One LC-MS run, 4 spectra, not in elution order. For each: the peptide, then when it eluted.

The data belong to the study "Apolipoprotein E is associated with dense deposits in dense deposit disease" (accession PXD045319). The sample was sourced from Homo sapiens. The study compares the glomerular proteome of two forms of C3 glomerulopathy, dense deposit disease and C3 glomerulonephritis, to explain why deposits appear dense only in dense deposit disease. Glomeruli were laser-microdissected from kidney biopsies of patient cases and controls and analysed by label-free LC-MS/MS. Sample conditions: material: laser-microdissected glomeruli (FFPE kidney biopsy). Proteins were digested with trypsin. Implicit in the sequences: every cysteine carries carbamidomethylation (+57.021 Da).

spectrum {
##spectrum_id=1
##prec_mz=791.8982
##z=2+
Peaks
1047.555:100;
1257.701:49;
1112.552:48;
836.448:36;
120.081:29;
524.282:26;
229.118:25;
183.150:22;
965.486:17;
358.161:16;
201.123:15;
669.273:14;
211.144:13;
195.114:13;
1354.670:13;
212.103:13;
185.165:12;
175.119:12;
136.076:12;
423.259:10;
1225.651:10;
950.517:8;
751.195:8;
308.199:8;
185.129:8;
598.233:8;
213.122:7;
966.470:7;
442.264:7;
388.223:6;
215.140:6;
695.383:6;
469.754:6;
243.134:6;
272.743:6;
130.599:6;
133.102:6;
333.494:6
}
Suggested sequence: VEELFEWFQSIR
Chance of being right: 99%
Lower-ranked matches: none found
Labelled peaks: 120.081 imm. F; 175.119 y1; 201.123 a2; 229.118 b2; 358.161 b3; 836.448 y6; 965.486 y7; 1112.552 y8; 1225.651 y9; 1354.670 y10
Eluted at 82.1 min

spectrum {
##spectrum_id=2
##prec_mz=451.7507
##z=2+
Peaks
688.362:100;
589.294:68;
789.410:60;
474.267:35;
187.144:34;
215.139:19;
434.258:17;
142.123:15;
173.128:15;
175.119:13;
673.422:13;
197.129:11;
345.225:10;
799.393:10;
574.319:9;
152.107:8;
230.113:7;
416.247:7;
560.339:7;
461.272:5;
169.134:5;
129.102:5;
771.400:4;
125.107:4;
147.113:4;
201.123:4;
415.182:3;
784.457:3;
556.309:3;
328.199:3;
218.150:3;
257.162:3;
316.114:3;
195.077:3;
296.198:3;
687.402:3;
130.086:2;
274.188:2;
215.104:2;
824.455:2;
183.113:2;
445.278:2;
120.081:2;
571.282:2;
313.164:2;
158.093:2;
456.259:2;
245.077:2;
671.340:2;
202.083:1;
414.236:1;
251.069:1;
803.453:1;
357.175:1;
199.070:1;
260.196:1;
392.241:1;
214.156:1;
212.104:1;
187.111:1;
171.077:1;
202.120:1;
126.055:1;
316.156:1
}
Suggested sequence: LTVDEAVR
Chance of being right: 99%
Lower-ranked matches: none found
Labelled peaks: 158.093 y1-NH3; 173.128 int. TV-CO; 175.119 y1; 183.113 int. TV-H2O; 187.144 a2; 197.129 b2-H2O; 201.123 int. TV; 215.104 int. VD; 215.139 b2; 245.077 int. DE; 257.162 y2-NH3; 274.188 y2; 296.198 b3-H2O; 316.114 int. DEA; 328.199 y3-NH3; 345.225 y3; 415.182 int. VDEA; 456.259 y4-H2O; 474.267 y4; 571.282 y5-H2O; 589.294 y5; 671.340 y6-NH3; 688.362 y6; 771.400 y7-H2O; 789.410 y7
Eluted at 22.9 min

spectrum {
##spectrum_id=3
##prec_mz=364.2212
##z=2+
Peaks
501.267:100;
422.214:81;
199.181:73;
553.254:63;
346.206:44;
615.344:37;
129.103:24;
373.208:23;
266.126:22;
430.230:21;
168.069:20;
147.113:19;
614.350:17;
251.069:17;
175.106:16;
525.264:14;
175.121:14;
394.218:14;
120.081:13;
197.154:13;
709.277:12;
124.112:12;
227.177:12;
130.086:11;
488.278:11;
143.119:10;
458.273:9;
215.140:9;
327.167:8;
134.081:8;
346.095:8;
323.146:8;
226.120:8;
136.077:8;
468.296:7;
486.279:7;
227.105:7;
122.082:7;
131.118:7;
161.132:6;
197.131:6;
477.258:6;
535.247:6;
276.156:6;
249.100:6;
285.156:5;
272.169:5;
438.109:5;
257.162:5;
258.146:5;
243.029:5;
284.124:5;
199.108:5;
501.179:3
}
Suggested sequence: LIAGPEK
Chance of being right: 99%
Lower-ranked matches: none found
Labelled peaks: 129.103 y1-H2O; 130.086 y1-NH3; 147.113 y1; 199.181 a2; 226.120 int. AGP; 227.177 b2; 258.146 y2-H2O; 276.156 y2; 284.124 int. GPE; 373.208 y3; 430.230 y4; 501.267 y5; 614.350 y6
Eluted at 13.8 min

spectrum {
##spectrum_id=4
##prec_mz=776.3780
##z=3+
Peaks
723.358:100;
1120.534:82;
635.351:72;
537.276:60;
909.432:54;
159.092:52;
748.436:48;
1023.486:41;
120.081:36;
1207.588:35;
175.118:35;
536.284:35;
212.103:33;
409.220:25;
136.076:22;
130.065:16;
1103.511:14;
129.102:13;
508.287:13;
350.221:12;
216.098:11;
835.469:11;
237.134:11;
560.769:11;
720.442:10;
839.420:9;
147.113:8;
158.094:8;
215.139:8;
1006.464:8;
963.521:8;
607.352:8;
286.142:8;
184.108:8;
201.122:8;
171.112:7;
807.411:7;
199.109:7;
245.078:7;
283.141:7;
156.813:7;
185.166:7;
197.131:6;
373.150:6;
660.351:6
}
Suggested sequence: GDILHVISQEDPNWWQAYR
Chance of being right: 99%
Lower-ranked matches: none found
Labelled peaks: 136.076 imm. Y; 158.094 y1-NH3; 159.092 imm. W; 175.118 y1; 184.108 int. PN-CO; 201.122 int. IS; 212.103 int. PN; 216.098 int. SQ; 237.134 int. HV; 245.078 int. ED; 286.142 b3; 350.221 int. LHV; 409.220 y3; 508.287 a5; 536.284 b5; 537.276 y4; 560.769 y8++; 635.351 b6; 720.442 a7; 723.358 y5; 748.436 b7; 835.469 b8; 909.432 y6; 963.521 b9; 1006.464 y7-NH3; 1023.486 y7; 1103.511 y8-NH3; 1120.534 y8; 1207.588 b11
Eluted at 67.9 min